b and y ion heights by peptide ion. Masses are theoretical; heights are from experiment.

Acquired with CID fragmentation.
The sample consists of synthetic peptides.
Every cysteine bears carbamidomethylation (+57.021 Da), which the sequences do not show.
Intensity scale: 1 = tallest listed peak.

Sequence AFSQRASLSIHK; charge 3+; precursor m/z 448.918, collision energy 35
moz: 147.113, rel_int: 0.01, annotation: y1
moz: 199.132, rel_int: 0.01, annotation: y3^2
moz: 219.113, rel_int: 0.15, annotation: b2
moz: 242.648, rel_int: 0.01, annotation: y4^2
moz: 284.172, rel_int: 0.01, annotation: y2
moz: 295.656, rel_int: 0.01, annotation: b5^2
moz: 299.190, rel_int: 0.01, annotation: y5^2
moz: 306.145, rel_int: 0.02, annotation: b3
moz: 331.174, rel_int: 0.01, annotation: b6^2
moz: 342.706, rel_int: 0.01, annotation: y6^2
moz: 374.690, rel_int: 0.01, annotation: b7^2
moz: 378.224, rel_int: 0.01, annotation: y7^2
moz: 397.256, rel_int: 0.02, annotation: y3
moz: 431.233, rel_int: 0.04, annotation: b8^2
moz: 434.203, rel_int: 0.01, annotation: b4
moz: 456.275, rel_int: 0.01, annotation: y8^2
moz: 474.749, rel_int: 0.01, annotation: b9^2
moz: 484.288, rel_int: 0.06, annotation: y4
moz: 520.304, rel_int: 0.07, annotation: y9^2
moz: 531.291, rel_int: 0.01, annotation: b10^2
moz: 563.820, rel_int: 1.00, annotation: y10^2
moz: 590.305, rel_int: 0.01, annotation: b5
moz: 597.372, rel_int: 0.04, annotation: y5
moz: 599.820, rel_int: 0.06, annotation: b11^2
moz: 637.354, rel_int: 0.12, annotation: y11^2
moz: 661.342, rel_int: 0.01, annotation: b6
moz: 684.404, rel_int: 0.02, annotation: y6
moz: 748.374, rel_int: 0.01, annotation: b7
moz: 755.441, rel_int: 0.01, annotation: y7
moz: 861.458, rel_int: 0.01, annotation: b8
moz: 1061.574, rel_int: 0.01, annotation: b10

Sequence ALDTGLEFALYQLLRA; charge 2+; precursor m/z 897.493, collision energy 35
moz: 300.155, rel_int: 0.01, annotation: b3
moz: 359.240, rel_int: 0.04, annotation: y3
moz: 401.203, rel_int: 0.02, annotation: b4
moz: 458.225, rel_int: 0.01, annotation: b5
moz: 472.324, rel_int: 0.06, annotation: y4
moz: 474.287, rel_int: 0.01, annotation: y8^2
moz: 571.309, rel_int: 0.03, annotation: b6
moz: 600.383, rel_int: 0.10, annotation: y5
moz: 700.351, rel_int: 0.04, annotation: b7
moz: 747.919, rel_int: 0.01, annotation: y13^2
moz: 763.446, rel_int: 0.14, annotation: y6
moz: 805.433, rel_int: 0.01, annotation: y14^2
moz: 847.420, rel_int: 0.06, annotation: b8
moz: 852.970, rel_int: 1.00, annotation: b15^2
moz: 861.975, rel_int: 0.01, annotation: y15^2
moz: 876.530, rel_int: 0.07, annotation: y7
moz: 918.457, rel_int: 0.05, annotation: b9
moz: 947.567, rel_int: 0.06, annotation: y8
moz: 1031.541, rel_int: 0.10, annotation: b10
moz: 1094.636, rel_int: 0.08, annotation: y9
moz: 1194.604, rel_int: 0.08, annotation: b11
moz: 1223.678, rel_int: 0.05, annotation: y10
moz: 1322.663, rel_int: 0.04, annotation: b12
moz: 1336.762, rel_int: 0.01, annotation: y11
moz: 1393.784, rel_int: 0.01, annotation: y12
moz: 1435.747, rel_int: 0.06, annotation: b13
moz: 1548.831, rel_int: 0.16, annotation: b14

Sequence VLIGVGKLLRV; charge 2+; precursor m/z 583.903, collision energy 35
moz: 213.160, rel_int: 0.11, annotation: b2
moz: 274.187, rel_int: 0.05, annotation: y2
moz: 314.729, rel_int: 0.01, annotation: y5^2
moz: 326.244, rel_int: 0.02, annotation: b3
moz: 334.229, rel_int: 0.01, annotation: b7^2
moz: 343.240, rel_int: 0.02, annotation: y6^2
moz: 383.265, rel_int: 0.09, annotation: b4
moz: 387.271, rel_int: 0.07, annotation: y3
moz: 390.771, rel_int: 0.01, annotation: b8^2
moz: 392.774, rel_int: 0.04, annotation: y7^2
moz: 421.285, rel_int: 0.25, annotation: y8^2
moz: 447.313, rel_int: 0.01, annotation: b9^2
moz: 477.827, rel_int: 1.00, annotation: y9^2
moz: 482.334, rel_int: 0.06, annotation: b5
moz: 500.355, rel_int: 0.14, annotation: y4
moz: 525.363, rel_int: 0.65, annotation: b10^2
moz: 534.369, rel_int: 0.58, annotation: y10^2
moz: 539.355, rel_int: 0.03, annotation: b6
moz: 628.450, rel_int: 0.08, annotation: y5
moz: 667.450, rel_int: 0.02, annotation: b7
moz: 685.472, rel_int: 0.53, annotation: y6
moz: 780.534, rel_int: 0.03, annotation: b8
moz: 784.540, rel_int: 0.09, annotation: y7
moz: 841.562, rel_int: 0.39, annotation: y8
moz: 893.618, rel_int: 0.02, annotation: b9
moz: 954.646, rel_int: 0.19, annotation: y9
moz: 1049.719, rel_int: 0.01, annotation: b10
moz: 1067.730, rel_int: 0.01, annotation: y10

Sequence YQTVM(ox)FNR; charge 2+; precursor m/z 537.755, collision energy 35
moz: 175.119, rel_int: 0.01, annotation: y1
moz: 289.162, rel_int: 0.02, annotation: y2
moz: 292.129, rel_int: 0.38, annotation: b2
moz: 292.136, rel_int: 0.38, annotation: y4^2
moz: 341.671, rel_int: 0.01, annotation: y5^2
moz: 392.195, rel_int: 0.01, annotation: y6^2
moz: 393.177, rel_int: 0.06, annotation: b3
moz: 436.230, rel_int: 0.06, annotation: y3
moz: 456.224, rel_int: 0.04, annotation: y7^2
moz: 492.245, rel_int: 0.02, annotation: b4
moz: 583.266, rel_int: 0.15, annotation: y4
moz: 639.281, rel_int: 0.02, annotation: b5
moz: 682.334, rel_int: 0.16, annotation: y5
moz: 783.382, rel_int: 1.00, annotation: y6
moz: 786.349, rel_int: 0.01, annotation: b6
moz: 900.392, rel_int: 0.02, annotation: b7
moz: 911.440, rel_int: 0.01, annotation: y7

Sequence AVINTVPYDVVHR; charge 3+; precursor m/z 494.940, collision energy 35
moz: 156.593, rel_int: 0.01, annotation: y2^2
moz: 171.113, rel_int: 0.07, annotation: b2
moz: 175.119, rel_int: 0.01, annotation: y1
moz: 255.661, rel_int: 0.01, annotation: y4^2
moz: 284.197, rel_int: 0.03, annotation: b3
moz: 312.178, rel_int: 0.01, annotation: y2
moz: 313.174, rel_int: 0.01, annotation: y5^2
moz: 394.706, rel_int: 0.01, annotation: y6^2
moz: 398.240, rel_int: 0.01, annotation: b4
moz: 411.246, rel_int: 0.01, annotation: y3
moz: 443.233, rel_int: 0.05, annotation: y7^2
moz: 492.767, rel_int: 0.01, annotation: y8^2
moz: 499.287, rel_int: 0.01, annotation: b5
moz: 510.315, rel_int: 0.01, annotation: y4
moz: 543.291, rel_int: 0.03, annotation: y9^2
moz: 598.356, rel_int: 0.01, annotation: b6
moz: 600.312, rel_int: 0.25, annotation: y10^2
moz: 625.342, rel_int: 0.01, annotation: y5
moz: 656.854, rel_int: 1.00, annotation: y11^2
moz: 695.409, rel_int: 0.01, annotation: b7
moz: 706.388, rel_int: 0.01, annotation: y12^2
moz: 788.405, rel_int: 0.01, annotation: y6
moz: 858.472, rel_int: 0.01, annotation: b8
moz: 885.458, rel_int: 0.04, annotation: y7
moz: 973.499, rel_int: 0.01, annotation: b9
moz: 984.526, rel_int: 0.01, annotation: y8
moz: 1072.567, rel_int: 0.01, annotation: b10
moz: 1085.574, rel_int: 0.01, annotation: y9

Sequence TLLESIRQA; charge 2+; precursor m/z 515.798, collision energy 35
moz: 215.139, rel_int: 0.47, annotation: b2
moz: 218.114, rel_int: 0.08, annotation: y2
moz: 244.153, rel_int: 0.01, annotation: y4^2
moz: 287.669, rel_int: 0.01, annotation: y5^2
moz: 328.223, rel_int: 0.24, annotation: b3
moz: 352.190, rel_int: 0.01, annotation: y6^2
moz: 374.215, rel_int: 0.34, annotation: y3
moz: 407.245, rel_int: 0.02, annotation: b7^2
moz: 408.732, rel_int: 0.45, annotation: y7^2
moz: 457.266, rel_int: 0.36, annotation: b4
moz: 465.274, rel_int: 0.03, annotation: y8^2
moz: 471.274, rel_int: 0.75, annotation: b8^2
moz: 487.299, rel_int: 0.17, annotation: y4
moz: 544.298, rel_int: 0.06, annotation: b5
moz: 574.331, rel_int: 0.54, annotation: y5
moz: 657.382, rel_int: 0.08, annotation: b6
moz: 703.373, rel_int: 0.55, annotation: y6
moz: 813.483, rel_int: 0.33, annotation: b7
moz: 816.457, rel_int: 1.00, annotation: y7
moz: 929.541, rel_int: 0.01, annotation: y8
moz: 941.541, rel_int: 0.01, annotation: b8

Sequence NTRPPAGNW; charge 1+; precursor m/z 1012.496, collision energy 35
moz: 319.140, rel_int: 0.01, annotation: y2
moz: 372.199, rel_int: 0.12, annotation: b3
moz: 376.162, rel_int: 0.01, annotation: y3
moz: 447.199, rel_int: 0.01, annotation: y4
moz: 469.252, rel_int: 0.01, annotation: b4
moz: 544.251, rel_int: 0.04, annotation: y5
moz: 637.342, rel_int: 0.04, annotation: b6
moz: 641.304, rel_int: 1.00, annotation: y6
moz: 694.363, rel_int: 0.05, annotation: b7
moz: 797.405, rel_int: 0.08, annotation: y7
moz: 808.406, rel_int: 0.24, annotation: b8
moz: 898.453, rel_int: 0.04, annotation: y8

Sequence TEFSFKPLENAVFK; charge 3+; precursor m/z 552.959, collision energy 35
moz: 197.128, rel_int: 0.01, annotation: y3^2
moz: 231.098, rel_int: 0.09, annotation: b2
moz: 294.181, rel_int: 0.01, annotation: y2
moz: 354.190, rel_int: 0.01, annotation: y6^2
moz: 370.684, rel_int: 0.01, annotation: b6^2
moz: 378.166, rel_int: 0.02, annotation: b3
moz: 393.250, rel_int: 0.01, annotation: y3
moz: 410.732, rel_int: 0.01, annotation: y7^2
moz: 419.211, rel_int: 0.01, annotation: b7^2
moz: 459.258, rel_int: 0.02, annotation: y8^2
moz: 464.287, rel_int: 0.01, annotation: y4
moz: 465.198, rel_int: 0.01, annotation: b4
moz: 475.753, rel_int: 0.01, annotation: b8^2
moz: 523.306, rel_int: 0.01, annotation: y9^2
moz: 578.330, rel_int: 0.01, annotation: y5
moz: 596.840, rel_int: 0.03, annotation: y10^2
moz: 597.295, rel_int: 0.03, annotation: b10^2
moz: 612.266, rel_int: 0.01, annotation: b5
moz: 632.814, rel_int: 0.01, annotation: b11^2
moz: 640.356, rel_int: 0.07, annotation: y11^2
moz: 682.348, rel_int: 0.01, annotation: b12^2
moz: 707.372, rel_int: 0.01, annotation: y6
moz: 713.890, rel_int: 1.00, annotation: y12^2
moz: 740.361, rel_int: 0.01, annotation: b6
moz: 778.411, rel_int: 0.02, annotation: y13^2
moz: 820.456, rel_int: 0.01, annotation: y7
moz: 917.509, rel_int: 0.01, annotation: y8
moz: 950.498, rel_int: 0.01, annotation: b8
moz: 1045.604, rel_int: 0.01, annotation: y9
moz: 1264.621, rel_int: 0.01, annotation: b11

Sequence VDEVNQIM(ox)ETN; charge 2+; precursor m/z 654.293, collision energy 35
moz: 215.103, rel_int: 0.05, annotation: b2
moz: 234.108, rel_int: 0.08, annotation: y2
moz: 344.145, rel_int: 0.21, annotation: b3
moz: 363.151, rel_int: 0.11, annotation: y3
moz: 443.214, rel_int: 0.56, annotation: b4
moz: 510.186, rel_int: 0.98, annotation: y4
moz: 557.257, rel_int: 0.34, annotation: b5
moz: 623.271, rel_int: 0.94, annotation: y5
moz: 685.315, rel_int: 0.48, annotation: b6
moz: 751.329, rel_int: 0.43, annotation: y6
moz: 798.399, rel_int: 1.00, annotation: b7
moz: 865.372, rel_int: 0.97, annotation: y7
moz: 945.435, rel_int: 0.32, annotation: b8
moz: 964.440, rel_int: 0.06, annotation: y8
moz: 1074.477, rel_int: 0.17, annotation: b9
moz: 1093.483, rel_int: 0.01, annotation: y9
moz: 1175.525, rel_int: 0.40, annotation: b10
moz: 1208.510, rel_int: 0.01, annotation: y10

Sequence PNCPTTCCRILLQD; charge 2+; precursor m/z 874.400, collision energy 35
moz: 262.103, rel_int: 0.04, annotation: y2
moz: 372.134, rel_int: 0.27, annotation: b3
moz: 375.187, rel_int: 0.10, annotation: y3
moz: 459.247, rel_int: 0.01, annotation: y7^2
moz: 469.186, rel_int: 0.01, annotation: b4
moz: 488.271, rel_int: 0.08, annotation: y4
moz: 539.263, rel_int: 0.04, annotation: y8^2
moz: 570.234, rel_int: 0.07, annotation: b5
moz: 574.226, rel_int: 0.08, annotation: b9^2
moz: 601.356, rel_int: 0.14, annotation: y5
moz: 630.768, rel_int: 0.12, annotation: b10^2
moz: 640.310, rel_int: 0.05, annotation: y10^2
moz: 671.282, rel_int: 0.13, annotation: b6
moz: 687.310, rel_int: 0.30, annotation: b11^2
moz: 743.852, rel_int: 0.61, annotation: b12^2
moz: 757.457, rel_int: 0.19, annotation: y6
moz: 768.852, rel_int: 0.65, annotation: y12^2
moz: 807.881, rel_int: 1.00, annotation: b13^2
moz: 825.873, rel_int: 0.12, annotation: y13^2
moz: 831.312, rel_int: 0.18, annotation: b7
moz: 917.487, rel_int: 0.15, annotation: y7
moz: 991.343, rel_int: 0.04, annotation: b8
moz: 1077.518, rel_int: 0.17, annotation: y8
moz: 1147.444, rel_int: 0.07, annotation: b9
moz: 1178.566, rel_int: 0.16, annotation: y9
moz: 1260.528, rel_int: 0.16, annotation: b10
moz: 1279.613, rel_int: 0.05, annotation: y10
moz: 1373.612, rel_int: 0.27, annotation: b11
moz: 1376.666, rel_int: 0.52, annotation: y11
moz: 1486.696, rel_int: 0.15, annotation: b12
moz: 1536.697, rel_int: 0.17, annotation: y12
moz: 1614.755, rel_int: 0.01, annotation: b13
moz: 1650.740, rel_int: 0.05, annotation: y13